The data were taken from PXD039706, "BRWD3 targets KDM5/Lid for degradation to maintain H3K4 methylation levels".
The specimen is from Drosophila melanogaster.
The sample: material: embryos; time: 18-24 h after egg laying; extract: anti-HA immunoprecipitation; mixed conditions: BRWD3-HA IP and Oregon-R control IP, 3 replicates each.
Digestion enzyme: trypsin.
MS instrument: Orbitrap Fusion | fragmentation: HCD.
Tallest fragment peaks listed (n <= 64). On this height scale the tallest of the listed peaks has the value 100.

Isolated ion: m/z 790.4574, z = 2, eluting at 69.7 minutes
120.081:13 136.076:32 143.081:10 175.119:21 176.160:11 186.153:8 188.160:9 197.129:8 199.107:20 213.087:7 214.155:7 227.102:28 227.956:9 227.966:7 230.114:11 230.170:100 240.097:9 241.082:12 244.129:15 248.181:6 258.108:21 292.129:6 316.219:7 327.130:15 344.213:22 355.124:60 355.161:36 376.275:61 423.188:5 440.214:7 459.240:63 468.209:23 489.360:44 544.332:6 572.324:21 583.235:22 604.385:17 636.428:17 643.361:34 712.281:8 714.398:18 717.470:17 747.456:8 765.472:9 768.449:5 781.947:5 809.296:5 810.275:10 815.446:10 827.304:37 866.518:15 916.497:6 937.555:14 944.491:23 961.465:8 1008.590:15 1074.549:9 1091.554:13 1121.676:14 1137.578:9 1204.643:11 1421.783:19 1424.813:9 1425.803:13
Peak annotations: 230.170 cleaved tag | 459.240 b2 | 376.275 y1 | 489.360 y2 | 643.361 b4 | 944.491 b7 | 344.213 b1 | 572.324 b3 | 714.398 b5 | 636.428 y3 | 866.518 y5 | 244.129 internal AAT | 1008.590 y7 | 1121.676 y8 | 937.555 y6 | 1091.554 b8 | 120.081 imm. F | 1204.643 b9 | 815.446 b6 | 765.472 y4 | 747.456 y4-H2O | 316.219 a1 | 544.332 a3 | 916.497 a7 | 781.947 precursor-NH3++
Peptide call: [TMT6plex]-NDLAATEFLK[TMT6plex]
Confidence: very high, 99%
PTMs: a TMT 6/10/11-plex tag on the N-terminus and a TMT 6/10/11-plex tag on K10 | Formula: C66[13C]8H120N14[15N]2O21 | Calculated mass: 1578.9023 Da | Error: -1.3 ppm | Intensity explained: 50% | Bonds covered: 9 of 9 | Source protein: Putative rRNA methyltransferase (dSpb1, Q9VXK5) | Protein positions: 253-262 | Protein's organism: Drosophila melanogaster